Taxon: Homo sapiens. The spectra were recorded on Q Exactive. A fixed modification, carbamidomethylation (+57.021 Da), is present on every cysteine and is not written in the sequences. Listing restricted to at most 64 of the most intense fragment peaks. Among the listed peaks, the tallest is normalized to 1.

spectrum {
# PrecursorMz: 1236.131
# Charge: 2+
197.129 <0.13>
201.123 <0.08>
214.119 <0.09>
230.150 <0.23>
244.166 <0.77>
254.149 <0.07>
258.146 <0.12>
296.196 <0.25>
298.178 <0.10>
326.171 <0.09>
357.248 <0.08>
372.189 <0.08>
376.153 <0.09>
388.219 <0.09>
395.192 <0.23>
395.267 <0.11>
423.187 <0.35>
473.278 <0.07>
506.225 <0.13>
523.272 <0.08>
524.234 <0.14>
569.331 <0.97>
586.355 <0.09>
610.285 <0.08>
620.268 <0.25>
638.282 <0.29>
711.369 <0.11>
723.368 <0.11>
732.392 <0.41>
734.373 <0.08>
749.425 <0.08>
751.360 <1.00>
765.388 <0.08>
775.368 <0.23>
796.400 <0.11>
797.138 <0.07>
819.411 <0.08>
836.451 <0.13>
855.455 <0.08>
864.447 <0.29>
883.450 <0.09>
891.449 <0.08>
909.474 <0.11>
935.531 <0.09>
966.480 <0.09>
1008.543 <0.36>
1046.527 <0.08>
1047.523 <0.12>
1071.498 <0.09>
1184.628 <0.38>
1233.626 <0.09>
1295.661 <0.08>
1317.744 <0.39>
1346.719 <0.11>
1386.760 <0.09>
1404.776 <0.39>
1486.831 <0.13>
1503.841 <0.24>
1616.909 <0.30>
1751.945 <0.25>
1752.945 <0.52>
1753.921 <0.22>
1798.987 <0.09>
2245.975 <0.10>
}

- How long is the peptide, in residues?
  It contains 21 residues.

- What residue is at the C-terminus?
  Lysine, i.e. K.

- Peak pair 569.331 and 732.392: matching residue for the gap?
  Spacing 163.061 -> tyrosine (Y), residue mass 163.063.

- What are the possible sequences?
  IM[Oxidation]DAT[Phospho]NILVSPLVYLYPDIPK (high, 99%)

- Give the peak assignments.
  197.13: b2-CH4SO
244.17: y2
298.18: int SPL
326.17: int PDI
357.25: y3
376.15: b3
473.28: int PLVY
569.33: y5
586.36: int PLVYL
732.39: y6
749.43: int PLVYLY
1008.54: y8
1317.74: y11
1386.76: y12-H2O
1404.78: y12
1486.83: y13-NH3
1503.84: y13
1616.91: y14

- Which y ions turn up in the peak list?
  y2, y3, y5, y6, y8, y11, y12, y13 and y14.

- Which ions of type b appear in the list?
  b3.

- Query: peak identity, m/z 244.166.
  The m/z 244.166 peak is y2, meaning the last 2 residues (PK), charge 1+.